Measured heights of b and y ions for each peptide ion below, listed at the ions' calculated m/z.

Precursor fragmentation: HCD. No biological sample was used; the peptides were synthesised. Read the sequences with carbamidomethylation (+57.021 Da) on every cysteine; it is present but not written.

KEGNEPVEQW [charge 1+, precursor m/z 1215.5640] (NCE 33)
205.0972  17 y1
258.1448  7 b2
333.1557  20 y2
429.2092  10 b4
462.1983  13 y3
558.2518  82 b5
655.3046  13 b6
658.3195  100 y5
754.3730  51 b7
787.3621  7 y6
883.4156  45 b8
958.4265  3 y8
1011.4742  33 b9
1087.4691  2 y9

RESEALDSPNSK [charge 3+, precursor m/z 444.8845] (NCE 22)
147.1128  3 y1
223.1239  2 y4++
234.1448  2 y2
251.6164  2 b4++
266.6399  4 y5++
286.1510  1 b2
287.1350  5 b5++
324.1534  2 y6++
343.6770  4 b6++
373.1830  2 b3
380.6954  5 y7++
401.1905  3 b7++
444.7065  5 b8++
445.2405  89 y4
493.2329  2 b9++
502.2256  22 b4
532.2725  25 y5
573.2627  100 b5
647.2995  65 y6
686.3468  11 b6
760.3835  7 y7
801.3737  6 b7

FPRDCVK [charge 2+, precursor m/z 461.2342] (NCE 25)
147.1128  61 y1
245.1284  2 b2
246.1812  7 y2
338.6472  16 b5++
387.7000  49 y6++
401.2296  2 b3
406.2119  38 y3
516.2565  46 b4
521.2388  5 y4
676.2872  37 b5
774.3927  18 y6
775.3556  100 b6

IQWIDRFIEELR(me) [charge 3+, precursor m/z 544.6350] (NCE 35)
189.1346  19 y1
242.1499  13 b2
302.2187  34 y2
431.2613  6 y3
488.7823  25 y7++
546.2958  8 y8++
560.3038  8 y4
602.8379  18 y9++
673.3879  5 y5
695.8775  100 y10++
759.9068  29 y11++
820.4564  6 y6

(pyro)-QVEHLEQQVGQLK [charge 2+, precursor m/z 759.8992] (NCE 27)
147.1128  30 y1
211.1077  2 b2
260.1969  43 y2
388.2554  10 y3
424.2009  3 b7++
445.2769  65 y4
477.2092  94 b4
488.2302  11 b8++
537.7643  14 b9++
544.3453  29 y5
566.2751  6 b10++
590.3276  100 y10++
654.8489  21 y11++
672.4039  22 y6
686.8464  8 b12++
704.3832  3 y12++
719.3359  57 b6
800.4625  37 y7
847.3945  29 b7
929.5051  88 y8
975.4531  55 b8
1042.5891  58 y9
1074.5215  49 b9
1131.5430  22 b10
1179.6481  5 y10
1259.6014  41 b11
1372.6855  18 b12